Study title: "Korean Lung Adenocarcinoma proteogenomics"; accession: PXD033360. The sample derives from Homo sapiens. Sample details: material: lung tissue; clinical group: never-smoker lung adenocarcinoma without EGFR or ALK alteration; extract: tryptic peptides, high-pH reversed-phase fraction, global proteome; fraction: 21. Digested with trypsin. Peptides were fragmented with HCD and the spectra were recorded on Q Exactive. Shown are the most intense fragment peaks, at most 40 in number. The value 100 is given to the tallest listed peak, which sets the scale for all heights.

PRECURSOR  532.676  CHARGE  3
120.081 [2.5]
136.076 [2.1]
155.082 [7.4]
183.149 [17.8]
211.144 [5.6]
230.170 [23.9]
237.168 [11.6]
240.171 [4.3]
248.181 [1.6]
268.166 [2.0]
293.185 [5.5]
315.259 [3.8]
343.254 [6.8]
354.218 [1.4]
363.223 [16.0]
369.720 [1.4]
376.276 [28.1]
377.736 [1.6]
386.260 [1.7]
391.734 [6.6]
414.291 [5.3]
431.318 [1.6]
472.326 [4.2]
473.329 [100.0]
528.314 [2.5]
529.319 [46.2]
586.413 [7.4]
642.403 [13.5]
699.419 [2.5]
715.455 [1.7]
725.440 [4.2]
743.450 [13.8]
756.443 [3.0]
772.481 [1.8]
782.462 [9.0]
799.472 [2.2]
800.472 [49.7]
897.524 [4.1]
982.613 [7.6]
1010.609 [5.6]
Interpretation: (tmt)-LADLTGPIIPK(tmt)
Confidence in the match: 99%
Mods: a TMT 6/10/11-plex tag on the N-terminus and a TMT 6/10/11-plex tag on K11
Calculated monoisotopic mass: 1595.0064 Da
From protein: Tropomodulin-1 (TMOD1, P28289)
Residues: 344-354
Taxon: Homo sapiens
Observed mass: 1595.006 Da
Interpreted peaks: internal GP 155.082, internal PI-CO 183.149, internal PI 211.144, cleaved tag 230.170, y2++ 237.168, internal GPI 268.166, a1+ 315.259, b1+ 343.254, y1+ 376.276, b2+ 414.291, y2+ 473.329, b3+ 529.319, y3+ 586.413, b4+ 642.403, a5+ 715.455, b5-H2O+ 725.440, b5+ 743.450, a6+ 772.481, b6-H2O+ 782.462, b6+ 800.472, b7+ 897.524, a8+ 982.613, b8+ 1010.609